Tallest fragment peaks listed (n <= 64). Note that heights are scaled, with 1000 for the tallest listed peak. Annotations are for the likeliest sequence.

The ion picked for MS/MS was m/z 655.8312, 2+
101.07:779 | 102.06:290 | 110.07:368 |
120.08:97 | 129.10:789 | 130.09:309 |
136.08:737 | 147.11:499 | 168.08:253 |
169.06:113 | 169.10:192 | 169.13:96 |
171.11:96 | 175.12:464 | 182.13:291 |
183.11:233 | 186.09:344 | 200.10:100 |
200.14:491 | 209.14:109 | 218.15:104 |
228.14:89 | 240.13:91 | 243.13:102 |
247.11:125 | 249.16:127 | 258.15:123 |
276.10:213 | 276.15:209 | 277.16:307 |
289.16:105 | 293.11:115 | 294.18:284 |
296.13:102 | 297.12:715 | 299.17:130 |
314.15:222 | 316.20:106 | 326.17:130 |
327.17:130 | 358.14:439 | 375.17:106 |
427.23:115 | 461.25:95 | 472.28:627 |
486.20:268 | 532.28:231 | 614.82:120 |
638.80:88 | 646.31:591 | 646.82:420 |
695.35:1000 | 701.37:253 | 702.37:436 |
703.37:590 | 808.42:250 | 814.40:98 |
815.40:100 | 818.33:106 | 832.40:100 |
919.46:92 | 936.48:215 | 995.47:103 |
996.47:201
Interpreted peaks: {"175.12": "y1+ +R", "289.16": "y2+ +N", "461.25": "y4+ +AT", "532.28": "y5+ +A", "695.35": "y6+ +Y", "808.42": "y7+ +I", "936.48": "y8+ +Q", "228.14": "b2+ +QV", "375.17": "b3+ +M[Oxidation]", "919.46": "y8-NH3+", "358.14": "b3-NH3+", "486.20": "b4-NH3+", "832.40": "b7-H2O+", "101.07": "a1+", "200.14": "a2+", "646.82": "p-H2O++", "136.08": "immonium Y"}
Peptide: QVM[Oxidation]QIYAATNR
P(correct): 99%
Molecular formula: C55H91N17O18S | Matched intensity: 35% | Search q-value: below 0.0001 | Source protein: ATP synthase subunit alpha (atpA, Q1CWT2) | Protein positions: 433-443 | Stretches of unproven order: Q1-V2, A8-T9

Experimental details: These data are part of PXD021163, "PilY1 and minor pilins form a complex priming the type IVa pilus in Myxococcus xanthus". The sample was prepared from Myxococcus xanthus DK 1622. Conditions of this sample: strain: DK1622 derivative. The digestion used trypsin. Mass spectrometer used: Q Exactive.